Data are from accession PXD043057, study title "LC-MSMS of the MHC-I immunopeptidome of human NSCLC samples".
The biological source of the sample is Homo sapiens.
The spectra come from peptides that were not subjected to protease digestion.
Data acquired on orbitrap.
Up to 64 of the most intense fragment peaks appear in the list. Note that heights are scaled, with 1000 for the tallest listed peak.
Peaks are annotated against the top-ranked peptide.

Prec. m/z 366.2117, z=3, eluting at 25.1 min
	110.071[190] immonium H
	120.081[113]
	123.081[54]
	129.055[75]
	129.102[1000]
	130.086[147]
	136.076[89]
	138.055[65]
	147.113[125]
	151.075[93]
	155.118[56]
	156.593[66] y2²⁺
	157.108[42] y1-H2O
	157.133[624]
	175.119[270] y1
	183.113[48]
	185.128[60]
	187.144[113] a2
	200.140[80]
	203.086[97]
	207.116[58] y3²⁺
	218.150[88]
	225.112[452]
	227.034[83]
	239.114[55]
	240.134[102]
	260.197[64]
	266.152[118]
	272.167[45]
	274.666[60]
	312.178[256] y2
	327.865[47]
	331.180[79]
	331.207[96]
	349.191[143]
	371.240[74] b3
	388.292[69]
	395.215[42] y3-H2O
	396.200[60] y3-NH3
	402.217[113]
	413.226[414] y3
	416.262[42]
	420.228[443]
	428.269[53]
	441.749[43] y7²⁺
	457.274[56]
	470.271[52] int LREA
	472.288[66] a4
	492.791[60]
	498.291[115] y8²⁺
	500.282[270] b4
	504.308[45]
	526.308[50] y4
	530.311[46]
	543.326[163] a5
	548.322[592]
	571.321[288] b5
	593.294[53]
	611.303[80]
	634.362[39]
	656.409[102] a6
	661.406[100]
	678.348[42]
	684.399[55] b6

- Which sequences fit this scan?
  TLREALTHR
ID confidence: very high, 99%
Competing matches: n/a